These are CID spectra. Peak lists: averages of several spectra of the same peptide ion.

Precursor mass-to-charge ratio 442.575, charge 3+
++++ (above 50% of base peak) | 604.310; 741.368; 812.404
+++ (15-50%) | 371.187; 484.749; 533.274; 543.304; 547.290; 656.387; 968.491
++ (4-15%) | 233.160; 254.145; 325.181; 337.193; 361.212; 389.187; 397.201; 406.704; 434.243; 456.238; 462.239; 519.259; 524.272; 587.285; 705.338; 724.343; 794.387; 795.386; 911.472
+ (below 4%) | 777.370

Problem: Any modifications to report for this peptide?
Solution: No.

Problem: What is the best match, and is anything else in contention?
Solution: IFPGVAHGWSVR 99%

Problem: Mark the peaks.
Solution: 604.310 (y5); 741.368 (y6); 812.404 (y7); 533.274 (y10(2+)); 968.491 (y9); 484.749 (y9(2+)); 547.290 (y4); 371.187 (y6(2+)); 911.472 (y8); 361.212 (y3); 406.704 (y7(2+)); 254.145 (internal-PGV); 724.343 (y6-17); 325.181 (internal-PGVA); 233.160 (a2); 462.239 (internal-PGVAH); 587.285 (y5-17); 456.238 (y8(2+)); 524.272 (y10-18(2+)); 794.387 (y7-18); 519.259 (internal-PGVAHG)

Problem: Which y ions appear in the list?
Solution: y3, y4, y5, y6, y7, y8, y9 and y10.

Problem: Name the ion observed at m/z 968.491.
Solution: The ion y9 accounts for m/z 968.491: the last 9 residues (GVAHGWSVR), charge 1+.